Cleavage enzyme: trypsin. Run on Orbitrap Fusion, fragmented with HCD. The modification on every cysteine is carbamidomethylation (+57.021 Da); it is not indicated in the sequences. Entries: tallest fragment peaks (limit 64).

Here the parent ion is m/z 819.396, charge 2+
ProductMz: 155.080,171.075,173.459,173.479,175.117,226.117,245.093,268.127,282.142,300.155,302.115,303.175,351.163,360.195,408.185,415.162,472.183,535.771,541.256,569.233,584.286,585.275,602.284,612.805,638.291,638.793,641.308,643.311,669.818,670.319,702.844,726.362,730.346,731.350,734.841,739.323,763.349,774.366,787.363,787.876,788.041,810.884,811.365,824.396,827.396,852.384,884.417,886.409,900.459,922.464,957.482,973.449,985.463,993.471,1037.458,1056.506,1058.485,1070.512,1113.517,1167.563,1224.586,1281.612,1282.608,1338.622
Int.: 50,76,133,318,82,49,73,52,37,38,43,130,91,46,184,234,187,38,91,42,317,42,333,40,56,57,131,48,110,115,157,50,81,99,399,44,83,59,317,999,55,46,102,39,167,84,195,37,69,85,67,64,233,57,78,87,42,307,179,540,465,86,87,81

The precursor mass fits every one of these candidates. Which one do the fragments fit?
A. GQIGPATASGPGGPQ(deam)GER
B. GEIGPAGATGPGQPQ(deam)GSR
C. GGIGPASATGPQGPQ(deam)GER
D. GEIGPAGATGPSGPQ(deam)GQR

Answer: D
In terms of matched b and y ions, the counts are 3 for A, 13 for B, 1 for C and 16 for D.

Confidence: 90%
Fragment matches:
y1	175.117
internal GPA	226.117
b3-H2O	282.142
b3	300.155
y2	303.175
y3	360.195
y14^2	641.308
y6	643.311
y15^2	669.818
y15^2+i	670.319
y16^2	726.362
y7	730.346
precursor-NH3^2	810.884
y8	827.396
y9	884.417
y10	985.463
y11	1056.506
y12	1113.517
y14	1281.612
y14+i	1282.608
y15	1338.622